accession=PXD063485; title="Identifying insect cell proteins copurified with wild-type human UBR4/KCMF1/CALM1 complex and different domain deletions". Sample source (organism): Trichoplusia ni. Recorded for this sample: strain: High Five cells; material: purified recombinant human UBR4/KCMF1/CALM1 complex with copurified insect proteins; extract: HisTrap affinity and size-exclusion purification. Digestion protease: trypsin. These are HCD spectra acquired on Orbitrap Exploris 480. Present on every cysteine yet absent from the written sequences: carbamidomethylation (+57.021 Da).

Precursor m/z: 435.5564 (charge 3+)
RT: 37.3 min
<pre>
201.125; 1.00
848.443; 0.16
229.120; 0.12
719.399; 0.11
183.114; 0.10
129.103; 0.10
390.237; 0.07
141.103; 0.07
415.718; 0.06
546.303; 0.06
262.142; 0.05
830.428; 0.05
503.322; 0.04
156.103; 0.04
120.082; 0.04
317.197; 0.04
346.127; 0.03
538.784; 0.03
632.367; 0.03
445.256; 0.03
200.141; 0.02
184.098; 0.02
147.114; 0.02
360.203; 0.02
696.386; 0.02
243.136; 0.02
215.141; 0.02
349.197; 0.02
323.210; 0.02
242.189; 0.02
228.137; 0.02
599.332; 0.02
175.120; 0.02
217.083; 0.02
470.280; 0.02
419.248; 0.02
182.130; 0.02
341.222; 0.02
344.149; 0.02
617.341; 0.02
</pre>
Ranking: {"DLDIESEIKDK": 0.99}
Chemical formula: C55H93N13O23 | Calculated mass: 1303.6507 Da | Protein: Kinesin-like protein KIF20B isoform X1 (LOC113499871, A0A7E5W7P1) | Taxon: Trichoplusia ni | Precursor neutral mass: 1303.647 Da | Order taken from the database: D1-L2
Peak annotations: 147.114 [y1]; 262.142 [y2]; 390.237 [y3]; 503.322 [y4]; 632.367 [y5]; 719.399 [y6]; 360.203 [y6(2+)]; 848.443 [y7]; 538.784 [y9(2+)]; 229.120 [b2]; 344.149 [b3]; 129.103 [y1-H2O]; 830.428 [y7-H2O]; 415.718 [y7-H2O(2+)]; 201.125 [a2]; 215.141 [internal-IE-CO]; 217.083 [internal-ES]; 242.189 [internal-IK]; 243.136 [internal-IE]; 346.127 [internal-ESE]